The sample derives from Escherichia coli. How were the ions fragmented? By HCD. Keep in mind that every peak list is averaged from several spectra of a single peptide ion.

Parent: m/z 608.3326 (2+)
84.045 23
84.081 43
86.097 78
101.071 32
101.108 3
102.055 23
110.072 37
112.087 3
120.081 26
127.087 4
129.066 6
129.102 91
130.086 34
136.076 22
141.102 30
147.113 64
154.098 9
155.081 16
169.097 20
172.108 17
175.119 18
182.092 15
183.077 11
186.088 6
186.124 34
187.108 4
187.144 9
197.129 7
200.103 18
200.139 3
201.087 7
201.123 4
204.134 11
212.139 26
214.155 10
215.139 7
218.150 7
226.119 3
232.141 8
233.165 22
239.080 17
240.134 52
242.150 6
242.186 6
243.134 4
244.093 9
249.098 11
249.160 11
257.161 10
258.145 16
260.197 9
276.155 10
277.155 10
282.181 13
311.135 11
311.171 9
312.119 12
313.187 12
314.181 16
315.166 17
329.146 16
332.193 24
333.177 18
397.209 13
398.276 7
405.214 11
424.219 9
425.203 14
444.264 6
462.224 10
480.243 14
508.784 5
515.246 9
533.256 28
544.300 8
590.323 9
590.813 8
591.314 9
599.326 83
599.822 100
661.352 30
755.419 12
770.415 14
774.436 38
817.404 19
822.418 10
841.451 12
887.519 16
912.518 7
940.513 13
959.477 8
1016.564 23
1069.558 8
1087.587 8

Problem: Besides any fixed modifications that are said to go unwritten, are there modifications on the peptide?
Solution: No, none to report.

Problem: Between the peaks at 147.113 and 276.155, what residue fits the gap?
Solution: The gap is 129.042, which matches glutamate (E), residue mass 129.043.

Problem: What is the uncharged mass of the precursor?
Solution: Multiplying (m/z − 1.00728) by 2 gives a neutral mass of 1214.651 Da.

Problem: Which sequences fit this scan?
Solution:
#1 QAEILKAEGEK, 99%

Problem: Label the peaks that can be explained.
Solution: 147.113 is y1, 276.155 is y2, 333.177 is y3, 462.224 is y4, 533.256 is y5, 661.352 is y6, 774.436 is y7, 887.519 is y8, 444.264 is y8 2+, 1016.564 is y9, 508.784 is y9 2+, 544.300 is y10 2+, 200.103 is b2, 329.146 is b3, 940.513 is b9, 1069.558 is b10, 129.102 is y1-H2O, 130.086 is y1-NH3, 258.145 is y2-H2O, 315.166 is y3-H2O, 515.246 is y5-H2O, 182.092 is b2-H2O, 183.077 is b2-NH3, 311.135 is b3-H2O, 312.119 is b3-NH3, 424.219 is b4-H2O, 425.203 is b4-NH3, 101.071 is a1, 172.108 is a2, 912.518 is a9, 599.326 is precursor-H2O 2+, 599.822 is precursor-NH3 2+, 200.139 is int KA, 201.087 is int AE, 215.139 is int EI-CO, 242.186 is int LK, 243.134 is int EI, 84.045 is immonium E-H2O, 84.081 is immonium K-NH3, 86.097 is immonium L/I, 101.108 is immonium K, 102.055 is immonium E

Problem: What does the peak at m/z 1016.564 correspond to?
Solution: m/z 1016.564 is labelled y9, which refers to the last 9 residues (EILKAEGEK), charge 1+.

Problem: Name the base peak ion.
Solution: Assignment for m/z 599.822: precursor-NH3 2+, i.e. the whole peptide after loss of ammonia.

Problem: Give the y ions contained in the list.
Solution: y1, y2, y3, y4, y5, y6, y7, y8, y9 and y10.

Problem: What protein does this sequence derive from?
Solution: Protein QmcA (qmcA, P0AA53), residues 194 to 204.